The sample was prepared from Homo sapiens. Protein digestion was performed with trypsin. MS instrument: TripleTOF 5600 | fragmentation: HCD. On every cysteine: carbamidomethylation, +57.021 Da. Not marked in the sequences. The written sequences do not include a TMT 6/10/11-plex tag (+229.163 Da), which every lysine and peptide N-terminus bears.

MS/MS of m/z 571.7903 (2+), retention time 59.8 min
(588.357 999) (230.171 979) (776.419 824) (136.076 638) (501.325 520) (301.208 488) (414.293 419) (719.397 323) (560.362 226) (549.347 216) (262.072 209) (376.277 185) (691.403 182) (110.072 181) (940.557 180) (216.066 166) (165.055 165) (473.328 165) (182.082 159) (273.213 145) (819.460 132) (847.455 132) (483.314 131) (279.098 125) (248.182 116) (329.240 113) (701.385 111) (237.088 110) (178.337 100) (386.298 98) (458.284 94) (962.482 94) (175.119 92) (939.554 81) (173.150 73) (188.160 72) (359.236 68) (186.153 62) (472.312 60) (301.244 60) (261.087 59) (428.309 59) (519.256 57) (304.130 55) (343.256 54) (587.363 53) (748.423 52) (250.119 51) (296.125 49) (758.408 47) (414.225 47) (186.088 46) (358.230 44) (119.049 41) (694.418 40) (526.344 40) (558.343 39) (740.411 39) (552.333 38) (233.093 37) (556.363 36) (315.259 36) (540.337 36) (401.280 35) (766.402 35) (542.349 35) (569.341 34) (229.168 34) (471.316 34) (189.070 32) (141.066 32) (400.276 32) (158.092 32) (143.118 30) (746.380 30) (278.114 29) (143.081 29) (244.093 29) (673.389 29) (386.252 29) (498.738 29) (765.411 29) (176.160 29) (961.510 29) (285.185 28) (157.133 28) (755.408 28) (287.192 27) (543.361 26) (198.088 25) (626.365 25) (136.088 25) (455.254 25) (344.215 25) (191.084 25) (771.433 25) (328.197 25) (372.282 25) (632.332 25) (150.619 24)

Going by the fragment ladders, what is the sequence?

The precursor's neutral mass is 1141.566 Da, given m/z 571.7903 and charge 2+.

Stepping through the b ions from the N-terminus, beginning from a proton (1.007):
b1 301.208: +300.201 = A with the terminal +229.16
b2 414.293: +113.085 = L/I
b3 501.325: +87.032 = S
b4 588.357: +87.032 = S
b5 719.397: +131.040 = M
b6 776.419: +57.022 = G
b7 847.455: +71.036 = A
From the final b ion to the whole peptide (MH+ minus water): 277.11 = a gap, perhaps N + Y

These singly charged ions give only part of the sequence: ALSSMGA[gap 277.11]. Any L could be I.

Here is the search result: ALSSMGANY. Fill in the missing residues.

NY weighs 277.106, for the gap of 277.11.
Whole peptide: calculated 1141.564 Da, measured 1141.566.

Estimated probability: 99%
Identified fragments:
y(1) 182.082
y(2) 296.125
b(1) 301.208
b(2) 414.293
b(3) 501.325
b(4) 588.357
b(5) 719.397
b(6) 776.419
b(7) 847.455
y(2)-H2O 278.114
y(2)-NH3 279.098
b(3)-H2O 483.314
b(5)-H2O 701.385
b(6)-H2O 758.408
a(1) 273.213
a(2) 386.298
a(3) 473.328
a(4) 560.362
a(5) 691.403
a(6) 748.423
a(7) 819.460
AN-CO internal 158.092
AN internal 186.088
MG internal 189.070
imm(Y) 136.076
tag ion 230.171